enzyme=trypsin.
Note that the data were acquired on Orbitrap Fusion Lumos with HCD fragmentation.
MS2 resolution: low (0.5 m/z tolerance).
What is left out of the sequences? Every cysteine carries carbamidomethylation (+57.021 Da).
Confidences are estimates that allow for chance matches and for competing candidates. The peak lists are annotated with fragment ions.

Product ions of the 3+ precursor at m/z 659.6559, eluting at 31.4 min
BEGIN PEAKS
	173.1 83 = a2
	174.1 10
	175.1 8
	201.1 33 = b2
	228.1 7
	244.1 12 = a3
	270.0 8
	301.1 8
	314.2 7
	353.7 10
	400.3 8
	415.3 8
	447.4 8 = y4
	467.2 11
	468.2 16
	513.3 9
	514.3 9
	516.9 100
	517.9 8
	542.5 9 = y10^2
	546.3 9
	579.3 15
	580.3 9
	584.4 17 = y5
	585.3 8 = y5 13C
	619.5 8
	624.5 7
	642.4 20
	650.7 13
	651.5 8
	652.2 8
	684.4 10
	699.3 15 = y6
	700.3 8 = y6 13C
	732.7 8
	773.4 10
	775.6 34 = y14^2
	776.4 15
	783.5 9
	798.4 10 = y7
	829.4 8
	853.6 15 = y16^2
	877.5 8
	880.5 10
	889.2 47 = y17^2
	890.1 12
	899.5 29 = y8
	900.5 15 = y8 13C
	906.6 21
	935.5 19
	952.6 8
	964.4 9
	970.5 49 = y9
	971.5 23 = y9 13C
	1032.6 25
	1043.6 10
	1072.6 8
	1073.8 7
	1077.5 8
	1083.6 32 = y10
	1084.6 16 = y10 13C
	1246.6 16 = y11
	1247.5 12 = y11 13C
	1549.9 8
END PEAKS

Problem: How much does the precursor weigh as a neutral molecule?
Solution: 1975.946 Da, the result of (m/z minus 1.00728) times 3.

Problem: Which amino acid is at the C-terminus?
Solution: K, lysine.

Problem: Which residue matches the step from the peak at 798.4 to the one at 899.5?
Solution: Spacing 101.1 -> threonine (T), residue mass 101.0.

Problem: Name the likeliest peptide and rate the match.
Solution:
* TVAGVSSEYLATVDHQDGK | 99%

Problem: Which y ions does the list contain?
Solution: y4, y5, y6, y7, y8, y9, y10, y11, y14, y16 and y17.

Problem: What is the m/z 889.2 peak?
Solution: The identity of the m/z 889.2 peak is y17^2: the last 17 residues (AGVSSEYLATVDHQDGK), charge 2+.